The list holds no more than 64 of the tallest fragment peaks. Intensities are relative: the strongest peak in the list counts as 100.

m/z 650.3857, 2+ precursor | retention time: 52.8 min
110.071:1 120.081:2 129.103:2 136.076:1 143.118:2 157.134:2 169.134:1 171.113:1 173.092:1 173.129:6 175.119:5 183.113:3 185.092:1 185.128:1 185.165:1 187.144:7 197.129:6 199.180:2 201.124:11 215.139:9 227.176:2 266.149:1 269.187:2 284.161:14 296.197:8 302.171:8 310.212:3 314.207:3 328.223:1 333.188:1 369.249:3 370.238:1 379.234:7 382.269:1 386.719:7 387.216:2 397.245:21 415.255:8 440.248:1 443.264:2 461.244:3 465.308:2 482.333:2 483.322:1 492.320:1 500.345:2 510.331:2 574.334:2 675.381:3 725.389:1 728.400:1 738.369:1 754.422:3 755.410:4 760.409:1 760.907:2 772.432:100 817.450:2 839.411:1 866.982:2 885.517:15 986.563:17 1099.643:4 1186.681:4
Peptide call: ISLTLPTIQSAR (high)
PTMs: none | Molecular formula: C57H102N16O18 | Calculated mass: 1298.7558 Da | Share of listed intensity explained: 82% | Precursor neutral mass: 1298.757 Da
Matched peaks: 173.129 a(2) | 175.119 y(1) | 183.113 b(2)-18 | 187.144 internal LT-28 | 197.129 internal LT-18 | 201.124 b(2) | 215.139 internal LT | 284.161 internal SLT-18 | 296.197 b(3)-18 | 302.171 internal SLT | 310.212 internal LTL-18 | 314.207 b(3) | 328.223 internal LTL | 333.188 y(3) | 386.719 y(7)^2+ | 397.245 b(4)-18 | 415.255 b(4) | 440.248 internal PTIQ | 443.264 y(8)^2+ | 461.244 y(4) | 510.331 b(5)-18 | 574.334 y(5) | 675.381 y(6) | 754.422 y(7)-18 | 755.410 y(7)-17 | 772.432 y(7) | 885.517 y(8) | 986.563 y(9) | 1099.643 y(10) | 1186.681 y(11)

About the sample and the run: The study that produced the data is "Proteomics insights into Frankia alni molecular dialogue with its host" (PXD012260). Taxonomy: Frankia alni ACN14a. Digest: trypsin. Measured on Q Exactive.